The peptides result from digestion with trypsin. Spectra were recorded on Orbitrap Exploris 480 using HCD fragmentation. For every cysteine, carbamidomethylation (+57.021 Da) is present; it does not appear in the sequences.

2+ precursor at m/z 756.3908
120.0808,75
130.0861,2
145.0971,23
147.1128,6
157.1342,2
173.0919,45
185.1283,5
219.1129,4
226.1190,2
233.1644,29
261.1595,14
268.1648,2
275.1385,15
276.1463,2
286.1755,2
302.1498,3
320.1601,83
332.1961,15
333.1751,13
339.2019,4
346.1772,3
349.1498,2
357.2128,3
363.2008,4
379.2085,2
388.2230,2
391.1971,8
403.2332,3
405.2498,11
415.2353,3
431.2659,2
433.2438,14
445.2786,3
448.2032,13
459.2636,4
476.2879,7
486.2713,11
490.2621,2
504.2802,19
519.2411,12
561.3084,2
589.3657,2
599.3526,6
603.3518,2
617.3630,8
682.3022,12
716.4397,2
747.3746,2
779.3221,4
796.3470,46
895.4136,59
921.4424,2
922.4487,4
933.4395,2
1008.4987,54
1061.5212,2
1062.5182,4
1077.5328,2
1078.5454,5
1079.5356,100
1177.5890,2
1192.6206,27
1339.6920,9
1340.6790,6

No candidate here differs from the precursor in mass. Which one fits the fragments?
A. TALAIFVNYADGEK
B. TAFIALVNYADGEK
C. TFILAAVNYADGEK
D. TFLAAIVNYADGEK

B
Ion types: b and y; matched: 13 for A, 17 for B, 9 for C and 13 for D.

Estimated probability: 0.99
Interpreted peaks: y1 = 147.1128; y3 = 333.1751; y4 = 448.2032; y5 = 519.2411; y6 = 682.3022; y7 = 796.3470; y8 = 895.4136; y9 = 1008.4987; y10 = 1079.5356; y11 = 1192.6206; y12 = 1339.6920; b2 = 173.0919; b3 = 320.1601; b4 = 433.2438; b5 = 504.2802; b6 = 617.3630; b7 = 716.4397; y1-NH3 = 130.0861; y7-NH3 = 779.3221; y10-H2O = 1061.5212; y10-NH3 = 1062.5182; b3-H2O = 302.1498; b4-H2O = 415.2353; b5-H2O = 486.2713; b6-H2O = 599.3526; a2 = 145.0971; a4 = 405.2498; a5 = 476.2879; a6 = 589.3657; internal-IA-CO = 157.1342; internal-IA = 185.1283; internal-AF = 219.1129; internal-FI-CO = 233.1644; internal-FI = 261.1595; internal-AFI = 332.1961; internal-NYA = 349.1498; internal-AFIA = 403.2332; internal-FIAL = 445.2786; F immonium = 120.0808
Likely co-fragmented peptide: YGIVGVGEAIGDGFR (2+, m/z 755.39): y3 = 379.2085; b5 = 490.2621; y9 = 921.4424; y11 = 1077.5328